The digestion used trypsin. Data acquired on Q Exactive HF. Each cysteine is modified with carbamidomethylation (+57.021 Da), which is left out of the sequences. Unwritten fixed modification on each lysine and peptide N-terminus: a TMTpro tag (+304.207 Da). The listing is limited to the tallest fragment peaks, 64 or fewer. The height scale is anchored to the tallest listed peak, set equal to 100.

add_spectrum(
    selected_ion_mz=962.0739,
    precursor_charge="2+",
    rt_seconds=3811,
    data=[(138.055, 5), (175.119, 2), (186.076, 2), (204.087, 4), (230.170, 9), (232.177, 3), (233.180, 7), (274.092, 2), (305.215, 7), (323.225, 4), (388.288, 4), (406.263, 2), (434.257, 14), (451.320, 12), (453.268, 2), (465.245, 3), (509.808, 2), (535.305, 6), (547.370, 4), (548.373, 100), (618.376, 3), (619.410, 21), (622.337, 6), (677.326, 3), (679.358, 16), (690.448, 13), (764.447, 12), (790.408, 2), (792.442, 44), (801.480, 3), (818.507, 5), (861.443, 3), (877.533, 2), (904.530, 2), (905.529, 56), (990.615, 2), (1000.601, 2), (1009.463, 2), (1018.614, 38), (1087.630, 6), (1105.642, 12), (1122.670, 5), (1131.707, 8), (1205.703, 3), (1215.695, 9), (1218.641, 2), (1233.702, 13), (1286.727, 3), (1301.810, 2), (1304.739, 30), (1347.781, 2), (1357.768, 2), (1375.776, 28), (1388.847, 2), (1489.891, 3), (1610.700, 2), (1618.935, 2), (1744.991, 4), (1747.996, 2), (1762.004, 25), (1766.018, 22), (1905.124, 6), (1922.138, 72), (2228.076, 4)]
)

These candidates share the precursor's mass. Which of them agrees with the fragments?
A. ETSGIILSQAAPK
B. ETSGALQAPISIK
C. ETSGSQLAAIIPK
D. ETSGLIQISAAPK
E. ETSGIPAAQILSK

A = ETSGIILSQAAPK.

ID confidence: 0.99
Peak identities: y2 548.37, b6 905.53, b5 792.44, b7 1018.61, b10 1304.74, b11 1375.78, y3 619.41, b4 679.36, b1 434.26, b9 1233.70, y4 690.45, b8 1105.64, a5 764.45, y1 451.32, b9-H2O 1215.70, y8 1131.71, cleaved tag 305.22, b2 535.31, b3 622.34, b8-H2O 1087.63, y5 818.51, y12 1489.89, y5-NH3 801.48, a9 1205.70, b10-H2O 1286.73, a6 877.53, y6²⁺ 453.27, a1 406.26, y10 1301.81, y11 1388.85, a11 1347.78, a7 990.62, b11-H2O 1357.77, b7-H2O 1000.60